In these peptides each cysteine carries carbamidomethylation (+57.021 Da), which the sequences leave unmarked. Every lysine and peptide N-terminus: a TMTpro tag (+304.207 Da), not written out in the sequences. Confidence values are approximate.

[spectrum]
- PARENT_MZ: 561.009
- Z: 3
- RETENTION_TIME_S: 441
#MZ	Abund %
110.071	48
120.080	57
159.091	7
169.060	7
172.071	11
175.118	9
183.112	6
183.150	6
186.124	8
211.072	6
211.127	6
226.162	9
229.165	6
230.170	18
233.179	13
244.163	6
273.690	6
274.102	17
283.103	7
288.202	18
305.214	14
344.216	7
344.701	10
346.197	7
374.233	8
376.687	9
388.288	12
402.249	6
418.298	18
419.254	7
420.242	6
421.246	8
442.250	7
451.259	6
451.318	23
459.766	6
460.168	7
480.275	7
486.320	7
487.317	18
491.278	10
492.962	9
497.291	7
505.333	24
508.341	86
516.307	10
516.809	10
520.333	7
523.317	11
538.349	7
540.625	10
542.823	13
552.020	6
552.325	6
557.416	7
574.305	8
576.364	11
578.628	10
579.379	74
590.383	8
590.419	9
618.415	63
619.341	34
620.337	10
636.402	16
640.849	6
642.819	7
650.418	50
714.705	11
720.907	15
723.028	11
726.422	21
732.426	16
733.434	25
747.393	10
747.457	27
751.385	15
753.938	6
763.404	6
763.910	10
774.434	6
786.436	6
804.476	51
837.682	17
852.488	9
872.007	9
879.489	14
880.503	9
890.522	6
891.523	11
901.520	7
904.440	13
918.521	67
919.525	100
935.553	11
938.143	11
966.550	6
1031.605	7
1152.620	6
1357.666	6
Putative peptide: ISIEGNIAAGK - 99%
Molecular formula: C62[13C]14H131N15[15N]4O22
Calculated monoisotopic mass: 1680.0067 Da
Matched intensity: 35%
Bond coverage: 10 of 10
Observed mass: 1680.005 Da
Peak annotations: 508.341 [y2], 579.379 [y3], 918.521 [b6], 618.415 [b3], 804.476 [b5], 650.418 [y4], 747.457 [b4], 505.333 [b2], 451.318 [y1], 487.317 [b2-H2O], 418.298 [b1], 305.214 [intact tag], 226.162 [y1++], 590.419 [a3], 1031.605 [b7], 890.522 [a6]

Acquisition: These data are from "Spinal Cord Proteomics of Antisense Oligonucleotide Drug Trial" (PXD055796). Sampled organism(s): Homo sapiens. The sample: run type: fraction series; material: spinal cord tissue; extract: high-pH reversed-phase peptide fraction; fraction: 05. Digested with trypsin. For these measurements the instrument was Orbitrap Astral and fragmentation was done by HCD.